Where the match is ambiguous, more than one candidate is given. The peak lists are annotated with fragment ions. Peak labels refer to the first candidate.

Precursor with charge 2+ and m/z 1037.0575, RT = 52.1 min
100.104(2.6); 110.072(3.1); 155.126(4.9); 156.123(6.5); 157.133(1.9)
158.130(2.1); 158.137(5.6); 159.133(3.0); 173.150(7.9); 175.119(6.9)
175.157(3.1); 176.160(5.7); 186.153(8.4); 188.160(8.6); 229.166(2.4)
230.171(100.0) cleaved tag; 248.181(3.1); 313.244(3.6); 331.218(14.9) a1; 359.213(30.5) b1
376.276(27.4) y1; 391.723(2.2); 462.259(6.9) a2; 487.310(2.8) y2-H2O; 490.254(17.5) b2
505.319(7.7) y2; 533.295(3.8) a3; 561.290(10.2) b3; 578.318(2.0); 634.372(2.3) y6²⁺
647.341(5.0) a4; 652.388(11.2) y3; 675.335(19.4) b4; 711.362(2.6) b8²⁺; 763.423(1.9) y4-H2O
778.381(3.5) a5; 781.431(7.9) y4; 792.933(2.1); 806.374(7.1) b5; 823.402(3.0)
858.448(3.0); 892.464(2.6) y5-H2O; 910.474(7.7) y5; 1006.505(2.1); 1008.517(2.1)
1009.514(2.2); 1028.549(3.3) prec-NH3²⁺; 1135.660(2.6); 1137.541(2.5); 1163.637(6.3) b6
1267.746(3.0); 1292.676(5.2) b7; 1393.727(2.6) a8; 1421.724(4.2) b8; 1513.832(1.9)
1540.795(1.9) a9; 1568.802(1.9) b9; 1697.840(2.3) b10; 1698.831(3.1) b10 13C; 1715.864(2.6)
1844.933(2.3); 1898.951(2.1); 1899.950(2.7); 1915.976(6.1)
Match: [TMT6plex]-EMANMK[TMT6plex]EEFEK[TMT6plex] [99%]
Modifications: a TMT 6/10/11-plex tag on the N-terminus, a TMT 6/10/11-plex tag on K6 and a TMT 6/10/11-plex tag on K11
Molecular formula: C82[13C]12H152N17[15N]3O27S2
Theoretical neutral mass: 2072.0891 Da
From protein: Myosin-1 (Myh1, Q5SX40)
Protein positions: 855-865
Residues whose order the peaks leave open: none

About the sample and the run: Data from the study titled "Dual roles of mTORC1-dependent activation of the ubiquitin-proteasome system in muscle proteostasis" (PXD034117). Sample: Mus musculus. Proteomics of mouse muscle with chronic mTORC1 stimulation through muscle-specific Tsc1 deletion, with or without PKB/Akt stimulation, compared with controls. The study tests how mTORC1 drives ubiquitin-proteasome system stimulation and muscle atrophy. Sample details: material: skeletal muscle. Digestion of the proteins employed trypsin. Instrument | Q Exactive HF.